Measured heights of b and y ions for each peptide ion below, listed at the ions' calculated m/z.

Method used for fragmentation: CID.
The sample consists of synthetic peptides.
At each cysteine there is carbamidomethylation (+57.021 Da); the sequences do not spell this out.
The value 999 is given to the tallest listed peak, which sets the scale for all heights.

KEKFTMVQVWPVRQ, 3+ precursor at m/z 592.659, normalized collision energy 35
499.2987, 999 = y4 / 685.3780, 689 = y5 / 639.3392, 470 = b10++ / 784.4464, 310 = y6 / 546.2995, 280 = b9++ / 815.4503, 240 = b13++ / 496.7653, 140 = b8++ / 343.1927, 120 = y5++ / 864.4648, 120 = b7 / 824.4374, 110 = y13++ /
765.3964, 90 = b6 / 1091.5918, 90 = b9 / 432.7360, 80 = b7++ / 912.5050, 80 = y7 / 571.8106, 70 = y9++ / 250.1530, 60 = y4++ / 992.5234, 60 = b8 / 737.3998, 50 = b12++ / 759.9161, 50 = y12++ / 533.3082, 40 = b4 /
622.3344, 40 = y10++ / 687.8655, 40 = b11++ / 303.1775, 30 = y2 / 402.2459, 30 = y3 / 456.7561, 30 = y7++ / 506.2903, 30 = y8++ / 634.3559, 30 = b5 / 258.1448, 20 = b2 / 386.2398, 20 = b3 / 392.7269, 20 = y6++ /
1277.6711, 20 = b10

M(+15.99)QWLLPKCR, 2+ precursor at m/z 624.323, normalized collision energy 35
560.2973, 999 = y4 / 673.3814, 370 = y5 / 786.4655, 320 = y6 / 575.2646, 290 = b4 / 972.5447, 250 = y7 / 462.1806, 230 = b3 / 688.3487, 170 = b5 / 276.1013, 110 = b2 / 463.2446, 70 = y3 / 486.7760, 70 = y7++ /
335.1496, 40 = y2 / 550.8053, 30 = y8++ / 1073.5271, 20 = b8 / 1100.6034, 20 = y8 / 337.1943, 10 = y5++ / 537.2672, 10 = b8++

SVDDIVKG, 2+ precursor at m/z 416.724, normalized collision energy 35
646.3406, 999 = y6 / 187.1077, 340 = b2 / 629.3141, 140 = b6 / 379.2082, 120 = b7++ / 204.1343, 100 = y2 / 303.2027, 80 = y3 / 531.3137, 80 = y5 / 530.2457, 50 = b5 / 302.1347, 40 = b3

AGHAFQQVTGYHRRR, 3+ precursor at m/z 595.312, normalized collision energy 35
759.9055, 999 = y12++ / 724.3869, 814 = y11++ / 650.8527, 250 = y10++ / 586.8234, 217 = y9++ / 805.4084, 152 = b14++ / 266.1248, 141 = b3 / 337.1619, 98 = b4 / 484.2303, 76 = b5 / 522.7941, 54 = y8++ / 473.2599, 43 = y7++ /
175.1190, 33 = y1 / 580.7778, 33 = b11++ / 422.7361, 22 = y6++ / 487.3212, 22 = y3 / 612.2889, 22 = b6 / 740.3475, 22 = b7 / 828.4349, 22 = y13++ / 470.7354, 11 = b9++ / 727.3578, 11 = b13++

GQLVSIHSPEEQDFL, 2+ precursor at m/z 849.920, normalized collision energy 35
784.3730, 999 = b14++ / 710.8388, 729 = b13++ / 1301.6008, 430 = y11 / 735.4148, 350 = b7 / 1177.5848, 320 = b11 / 822.4468, 310 = b8 / 1305.6433, 250 = b12 / 1048.5422, 240 = b10 / 1101.4847, 240 = y9 / 821.4096, 210 = y14++ /
1420.6703, 200 = b13 / 757.3803, 160 = y13++ / 877.3938, 140 = y7 / 964.4258, 140 = y8 / 653.3253, 120 = b12++ / 522.2559, 110 = y4 / 299.1714, 100 = b3 / 398.2398, 100 = b4 / 1400.6692, 100 = y12 / 651.2985, 80 = y5 /
700.8383, 80 = y12++ / 1214.5688, 80 = y10 / 279.1703, 60 = y2 / 780.3410, 60 = y6 / 598.3559, 50 = b6 / 485.2718, 40 = b5 / 589.2960, 40 = b11++ / 394.1973, 30 = y3 / 919.4996, 30 = b9 / 1513.7533, 30 = y13 /
368.2110, 20 = b7++ / 460.2534, 10 = b9++ / 524.7747, 10 = b10++ / 551.2460, 10 = y9++ / 607.7880, 10 = y10++

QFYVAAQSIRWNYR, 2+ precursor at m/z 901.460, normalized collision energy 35
1193.6174, 999 = y9 / 609.3031, 849 = b5 / 994.5217, 539 = y7 / 680.3402, 430 = b6 / 1122.5803, 370 = y8 / 837.4310, 320 = y13++ / 497.7645, 230 = y7++ / 452.2252, 160 = y3 / 808.3988, 160 = b7 / 682.3651, 70 = y11++ /
1363.7229, 50 = y11 / 597.3123, 40 = y9++ / 732.8727, 40 = b12++ / 814.4044, 40 = b13++ / 638.3045, 30 = y4 / 794.4056, 30 = y5 / 1350.6953, 30 = b11 / 439.1976, 20 = b3 / 632.8309, 20 = y10++ / 1627.8016, 20 = b13 /
338.1823, 10 = y2 / 675.8513, 10 = b11++ / 1164.6160, 10 = b10 / 1673.8547, 10 = y13